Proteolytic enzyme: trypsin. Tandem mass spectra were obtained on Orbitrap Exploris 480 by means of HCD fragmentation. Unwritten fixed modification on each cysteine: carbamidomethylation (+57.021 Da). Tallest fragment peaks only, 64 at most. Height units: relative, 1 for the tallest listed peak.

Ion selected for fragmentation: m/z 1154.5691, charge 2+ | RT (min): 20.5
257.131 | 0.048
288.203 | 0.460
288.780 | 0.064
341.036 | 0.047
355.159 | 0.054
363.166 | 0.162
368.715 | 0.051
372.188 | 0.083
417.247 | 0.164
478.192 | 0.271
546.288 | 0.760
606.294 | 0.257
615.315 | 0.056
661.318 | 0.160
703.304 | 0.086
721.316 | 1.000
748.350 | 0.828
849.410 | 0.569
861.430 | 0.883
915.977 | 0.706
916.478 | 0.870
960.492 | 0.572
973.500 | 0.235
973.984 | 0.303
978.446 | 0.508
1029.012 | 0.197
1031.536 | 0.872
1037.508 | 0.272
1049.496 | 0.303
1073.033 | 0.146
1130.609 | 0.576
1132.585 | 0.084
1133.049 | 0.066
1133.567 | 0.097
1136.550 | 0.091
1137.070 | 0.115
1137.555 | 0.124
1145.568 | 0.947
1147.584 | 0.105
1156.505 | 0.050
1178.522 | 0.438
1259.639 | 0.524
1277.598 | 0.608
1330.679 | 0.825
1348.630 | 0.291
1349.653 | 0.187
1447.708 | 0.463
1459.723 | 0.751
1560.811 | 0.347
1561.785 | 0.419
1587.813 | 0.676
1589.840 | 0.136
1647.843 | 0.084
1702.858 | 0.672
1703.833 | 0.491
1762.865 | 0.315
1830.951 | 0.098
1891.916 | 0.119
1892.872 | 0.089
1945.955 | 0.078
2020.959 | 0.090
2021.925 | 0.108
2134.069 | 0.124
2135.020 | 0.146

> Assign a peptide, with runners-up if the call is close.
YAQDKDKEAEVAVISDEELR (99%)

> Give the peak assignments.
{"288.203": "y2", "363.166": "b3", "372.188": "int(QDK)", "417.247": "y3", "478.192": "b4", "546.288": "y4", "606.294": "b5", "661.318": "y5", "703.304": "b6-18", "721.316": "b6", "748.350": "y6", "849.410": "b7", "861.430": "y7", "915.977": "y16^2+", "916.478": "y16^2+ iso1", "960.492": "y8", "973.500": "y17^2+", "978.446": "b8", "1029.012": "y18-17^2+", "1031.536": "y9", "1037.508": "y18^2+", "1049.496": "b9", "1073.033": "y19^2+", "1130.609": "y10", "1145.568": "parent-18^2+", "1178.522": "b10", "1259.639": "y11", "1277.598": "b11", "1330.679": "y12", "1348.630": "b12", "1447.708": "b13", "1459.723": "y13", "1560.811": "b14", "1587.813": "y14", "1647.843": "b15", "1702.858": "y15", "1762.865": "b16", "1830.951": "y16", "1891.916": "b17", "1945.955": "y17", "2020.959": "b18"}

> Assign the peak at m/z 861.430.
m/z 861.430 is due to y7, that is, the last 7 residues (ISDEELR), charge 1+.

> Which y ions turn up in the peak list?
y2, y3, y4, y5, y6, y7, y8, y9, y10, y11, y12, y13, y14, y15, y16, y17, y18 and y19.